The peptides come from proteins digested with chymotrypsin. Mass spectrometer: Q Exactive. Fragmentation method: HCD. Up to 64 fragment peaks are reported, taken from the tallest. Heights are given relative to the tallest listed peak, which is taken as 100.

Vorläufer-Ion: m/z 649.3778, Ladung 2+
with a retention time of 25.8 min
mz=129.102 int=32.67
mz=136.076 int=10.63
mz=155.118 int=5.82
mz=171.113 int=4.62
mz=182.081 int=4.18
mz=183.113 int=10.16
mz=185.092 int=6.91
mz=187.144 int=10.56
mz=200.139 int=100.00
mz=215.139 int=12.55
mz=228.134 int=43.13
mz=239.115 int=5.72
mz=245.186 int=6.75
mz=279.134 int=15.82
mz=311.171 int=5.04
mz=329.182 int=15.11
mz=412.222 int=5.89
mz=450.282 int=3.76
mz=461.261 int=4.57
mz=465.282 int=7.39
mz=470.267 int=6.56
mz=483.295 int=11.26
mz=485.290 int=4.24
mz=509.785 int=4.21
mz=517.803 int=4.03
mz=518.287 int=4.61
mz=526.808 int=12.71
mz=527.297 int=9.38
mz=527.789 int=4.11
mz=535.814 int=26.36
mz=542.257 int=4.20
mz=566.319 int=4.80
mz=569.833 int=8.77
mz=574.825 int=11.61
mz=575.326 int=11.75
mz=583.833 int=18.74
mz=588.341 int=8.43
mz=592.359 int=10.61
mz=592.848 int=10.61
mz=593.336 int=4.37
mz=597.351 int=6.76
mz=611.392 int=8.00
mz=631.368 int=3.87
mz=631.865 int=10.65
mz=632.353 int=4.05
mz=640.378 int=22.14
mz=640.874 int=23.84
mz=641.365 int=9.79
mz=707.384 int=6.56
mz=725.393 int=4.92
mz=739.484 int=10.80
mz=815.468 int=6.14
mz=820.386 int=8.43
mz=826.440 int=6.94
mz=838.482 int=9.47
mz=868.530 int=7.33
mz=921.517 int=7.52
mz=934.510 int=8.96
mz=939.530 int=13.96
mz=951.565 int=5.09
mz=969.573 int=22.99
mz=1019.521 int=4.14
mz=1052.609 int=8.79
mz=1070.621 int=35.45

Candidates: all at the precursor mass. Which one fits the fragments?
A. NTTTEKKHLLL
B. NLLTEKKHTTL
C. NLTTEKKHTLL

C fits best. The b and y ions that match come to 4 for A, 5 for B and 15 for C.

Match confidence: 0.99
Identified fragments: y2 (245.186), y4 (483.295), y5 (611.392), y6 (739.484), y7 (868.530), y8 (969.573), y8(2+) (485.290), y9 (1070.621), y9(2+) (535.814), y10(2+) (592.359), b2 (228.134), b3 (329.182), b7 (815.468), b9(2+) (527.297), b10(2+) (583.833), y4-18 (465.282), y8-18 (951.565), y9-18 (1052.609), y9-18(2+) (526.808), b3-18 (311.171), b4-18 (412.222), b8-18 (934.510), b9-18(2+) (518.287), b10-18(2+) (574.825), b10-17(2+) (575.326), a2 (200.139), prec-18(2+) (640.378), prec-17(2+) (640.874), int. LT-28 (187.144), int. LT (215.139), int. HT (239.115)